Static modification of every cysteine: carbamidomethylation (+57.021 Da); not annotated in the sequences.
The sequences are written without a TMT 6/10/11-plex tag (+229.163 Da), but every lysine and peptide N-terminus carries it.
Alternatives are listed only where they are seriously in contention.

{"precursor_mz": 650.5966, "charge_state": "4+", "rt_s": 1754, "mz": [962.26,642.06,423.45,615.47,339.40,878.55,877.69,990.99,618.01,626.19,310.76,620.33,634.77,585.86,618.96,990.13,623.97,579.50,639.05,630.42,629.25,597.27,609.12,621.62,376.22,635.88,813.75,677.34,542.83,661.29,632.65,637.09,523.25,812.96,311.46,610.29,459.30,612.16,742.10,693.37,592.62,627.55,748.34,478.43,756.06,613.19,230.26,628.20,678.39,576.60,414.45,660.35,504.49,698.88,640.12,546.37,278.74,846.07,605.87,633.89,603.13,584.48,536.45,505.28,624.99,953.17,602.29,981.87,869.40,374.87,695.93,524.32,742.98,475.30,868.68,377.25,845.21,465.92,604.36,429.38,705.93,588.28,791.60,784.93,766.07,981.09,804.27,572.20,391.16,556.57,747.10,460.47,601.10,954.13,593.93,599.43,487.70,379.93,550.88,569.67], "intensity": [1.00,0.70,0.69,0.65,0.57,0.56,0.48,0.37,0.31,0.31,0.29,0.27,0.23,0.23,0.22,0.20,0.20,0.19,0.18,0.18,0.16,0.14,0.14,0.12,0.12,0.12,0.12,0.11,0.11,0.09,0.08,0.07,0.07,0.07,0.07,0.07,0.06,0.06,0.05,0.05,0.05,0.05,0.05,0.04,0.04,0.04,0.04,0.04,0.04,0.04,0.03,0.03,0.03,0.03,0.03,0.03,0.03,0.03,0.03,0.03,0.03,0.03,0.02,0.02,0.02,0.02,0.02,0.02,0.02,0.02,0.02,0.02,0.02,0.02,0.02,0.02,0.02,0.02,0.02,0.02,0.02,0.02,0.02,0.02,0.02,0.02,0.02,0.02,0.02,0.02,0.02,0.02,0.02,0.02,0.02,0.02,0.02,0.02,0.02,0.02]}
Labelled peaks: y1 +K 376.22 | y2 +M(ox) 523.25 | y3 +P 620.33 | y3^2 310.76 | y4 +G 677.34 | y4^2 339.40 | y5 +A 748.34 | y6^2 +P 423.45 | b9^2 756.06 | b10^2 +D 813.75 | b11^2 +E 877.69 | b11^3 585.86 | b12^3 +P 618.01 | b13^2 +A 962.26 | b13^3 642.06 | b14^2 +G 990.99 | b5^2 or b10^3 542.83 | y1 isotope 377.25 | y2 isotope 524.32 | y4 isotope 678.39
Sequences that fit:
1. KRPDEVPDDDEPAGPM(ox)K, 99%
Molecular formula: C103[13C]12H186N25[15N]3O37S
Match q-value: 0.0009
Protein: Neuroplastin (NPTN, Q9Y639)
Residues: 364-380
Organism: Homo sapiens
Neutral mass: 2598.357 Da
Order taken from the database: K1-D9

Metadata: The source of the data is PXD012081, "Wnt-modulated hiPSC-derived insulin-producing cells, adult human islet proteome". The origin of the sample is Homo sapiens. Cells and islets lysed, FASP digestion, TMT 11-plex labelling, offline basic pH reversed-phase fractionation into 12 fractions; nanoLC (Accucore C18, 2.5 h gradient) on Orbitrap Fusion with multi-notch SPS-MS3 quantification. Experimental condition: run type: fraction series; material: hiPSC-derived pancreatic endocrine cells and adult pancreatic islets (mixed in TMT pool); extract: basic pH reversed-phase peptide fraction. The digestion used trypsin. Run on Orbitrap Fusion, fragmented with CID. The fragment scans are low resolution (about ±0.5 m/z).